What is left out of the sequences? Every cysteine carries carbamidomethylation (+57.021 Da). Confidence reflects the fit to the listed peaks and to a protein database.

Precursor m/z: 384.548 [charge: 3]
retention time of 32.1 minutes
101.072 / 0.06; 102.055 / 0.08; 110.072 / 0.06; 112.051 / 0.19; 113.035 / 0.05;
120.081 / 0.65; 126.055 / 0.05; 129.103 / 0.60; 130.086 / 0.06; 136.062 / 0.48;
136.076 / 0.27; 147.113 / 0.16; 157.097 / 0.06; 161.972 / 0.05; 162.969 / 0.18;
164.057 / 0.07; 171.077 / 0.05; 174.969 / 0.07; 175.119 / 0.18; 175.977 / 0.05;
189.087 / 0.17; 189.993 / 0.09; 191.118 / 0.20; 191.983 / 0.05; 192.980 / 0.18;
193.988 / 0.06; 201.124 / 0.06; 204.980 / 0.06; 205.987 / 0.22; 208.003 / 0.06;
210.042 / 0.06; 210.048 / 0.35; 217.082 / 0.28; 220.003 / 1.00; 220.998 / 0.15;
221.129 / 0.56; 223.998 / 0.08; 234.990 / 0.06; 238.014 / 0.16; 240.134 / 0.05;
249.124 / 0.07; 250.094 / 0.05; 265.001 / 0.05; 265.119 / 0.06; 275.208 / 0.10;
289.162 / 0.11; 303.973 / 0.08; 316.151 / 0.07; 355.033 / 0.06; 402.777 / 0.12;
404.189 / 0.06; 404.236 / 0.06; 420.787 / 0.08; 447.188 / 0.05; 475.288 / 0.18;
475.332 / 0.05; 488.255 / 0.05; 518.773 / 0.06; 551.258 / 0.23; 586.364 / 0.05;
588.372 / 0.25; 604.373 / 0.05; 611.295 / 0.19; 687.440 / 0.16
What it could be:
#1 TFSEVLAEKK (99%)
Modifications: none
Elemental formula: C52H86N12O17
Explained intensity: 31%
Backbone bonds with an ion: 6 of 9
Protein's organism: Mus musculus
Stretches of unproven order: T1-F2, S3-E4, A7-E8
Interpreted peaks: {"102.055": "imm. E", "120.081": "imm. F", "129.103": "y1-H2O", "130.086": "y1-NH3", "147.113": "y1", "221.129": "a2", "249.124": "b2", "275.208": "y2", "316.151": "int. SEV", "447.188": "b4-H2O", "475.288": "y4", "588.372": "y5", "687.440": "y6"}

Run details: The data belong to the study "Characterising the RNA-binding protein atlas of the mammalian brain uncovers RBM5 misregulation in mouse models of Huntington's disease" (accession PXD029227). Organism of origin: Mus musculus. Sample conditions: material: brain hemisphere dissociated cells; genotype: wild type (R6/2 littermate); treatment: UV cross-linked (254 nm); extract: oligo(dT) pull-down of RNA-bound peptides; method: Q Exactive HF, C18 nanoLC, DDA. Digestion was done with trypsin. Peptides were fragmented with HCD.